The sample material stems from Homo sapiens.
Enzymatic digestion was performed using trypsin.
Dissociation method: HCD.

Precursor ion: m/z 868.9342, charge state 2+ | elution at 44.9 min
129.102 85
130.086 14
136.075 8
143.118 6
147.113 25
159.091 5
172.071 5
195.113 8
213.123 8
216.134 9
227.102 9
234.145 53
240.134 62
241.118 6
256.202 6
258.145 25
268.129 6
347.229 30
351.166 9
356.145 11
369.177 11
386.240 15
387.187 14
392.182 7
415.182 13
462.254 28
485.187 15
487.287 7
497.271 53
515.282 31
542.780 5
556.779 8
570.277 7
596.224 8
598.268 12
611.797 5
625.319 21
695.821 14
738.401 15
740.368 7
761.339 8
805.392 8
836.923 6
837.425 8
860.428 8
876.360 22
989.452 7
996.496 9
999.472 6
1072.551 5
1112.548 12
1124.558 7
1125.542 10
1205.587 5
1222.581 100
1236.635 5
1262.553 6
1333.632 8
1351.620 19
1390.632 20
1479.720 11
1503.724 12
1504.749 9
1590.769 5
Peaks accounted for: {"y1": 147.113, "y2": 234.145, "y3": 347.229, "y4": 462.254, "y5": 625.319, "y6": 738.401, "y8": 996.496, "y9": 1125.542, "y10": 1222.581, "y10++": 611.797, "y11": 1351.620, "y12": 1479.720, "y12++": 740.368, "b2": 258.145, "b3": 386.240, "b4": 515.282, "b8": 999.472, "b9": 1112.548, "b9++": 556.779, "b11": 1390.632, "b11++": 695.821, "b12": 1503.724, "b13": 1590.769, "y1-H2O": 129.102, "y1-NH3": 130.086, "y2-H2O": 216.134, "y11-H2O": 1333.632, "b2-H2O": 240.134, "b2-NH3": 241.118, "b4-H2O": 497.271, "a4": 487.287, "prec-NH3++": 860.428, "internal-EP": 227.102, "internal-EPE": 356.145, "internal-EKE-H2O": 369.177, "internal-EKE": 387.187, "internal-LYD": 392.182, "internal-EPEE": 485.187, "internal-PEEEL": 598.268, "internal-PEEELY": 761.339, "immonium Y": 136.075}
Peptide matches:
  KEKEPEEELYDLSK	99%
Elemental formula: C76H121N17O29
Monoisotopic mass: 1735.8516 Da
Precursor mass error: +1.3 ppm
Backbone bonds with an ion: 11 of 13
From protein: Fermitin family homolog 3 (FERMT3, Q86UX7)
Protein positions: 153-166
Observed mass: 1735.854 Da